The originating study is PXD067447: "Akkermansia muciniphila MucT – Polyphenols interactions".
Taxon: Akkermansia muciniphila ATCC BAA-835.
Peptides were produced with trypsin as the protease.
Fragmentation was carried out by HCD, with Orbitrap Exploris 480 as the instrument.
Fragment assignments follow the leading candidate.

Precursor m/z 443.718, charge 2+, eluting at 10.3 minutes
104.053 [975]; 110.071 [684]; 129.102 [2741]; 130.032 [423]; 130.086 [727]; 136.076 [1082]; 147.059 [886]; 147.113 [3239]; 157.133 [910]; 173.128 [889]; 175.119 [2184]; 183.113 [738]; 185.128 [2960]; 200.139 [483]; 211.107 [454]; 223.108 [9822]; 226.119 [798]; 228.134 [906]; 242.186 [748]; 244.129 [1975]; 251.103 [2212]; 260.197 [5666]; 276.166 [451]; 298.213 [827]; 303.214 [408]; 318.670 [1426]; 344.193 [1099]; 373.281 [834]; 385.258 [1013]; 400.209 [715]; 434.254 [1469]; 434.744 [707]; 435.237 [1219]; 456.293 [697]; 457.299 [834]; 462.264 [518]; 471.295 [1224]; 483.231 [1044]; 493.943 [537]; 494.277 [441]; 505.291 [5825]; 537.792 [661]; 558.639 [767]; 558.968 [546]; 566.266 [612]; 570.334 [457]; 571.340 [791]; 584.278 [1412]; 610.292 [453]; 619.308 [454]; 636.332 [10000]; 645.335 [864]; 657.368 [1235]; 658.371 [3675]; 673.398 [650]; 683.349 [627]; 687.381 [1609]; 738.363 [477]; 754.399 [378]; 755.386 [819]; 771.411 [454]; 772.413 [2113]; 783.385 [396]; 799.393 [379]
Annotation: y(1) (175.119), y(2) (303.214), y(3) (434.254), y(4) (505.291), y(5) (636.332), y(5)(2+) (318.670), y(6) (799.393), b(2) (251.103), y(5)-NH3 (619.308), a(2) (223.108), immonium M (104.053), immonium Y (136.076)
Putative IDs: {"SYMAMKR": "99%"}
Molecular formula: C37H63N11O10S2
Monoisotopic mass: 885.4201 Da
Backbone bonds with an ion: 6 of 6
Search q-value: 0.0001
Species: Akkermansia muciniphila
Measured neutral mass: 885.421 Da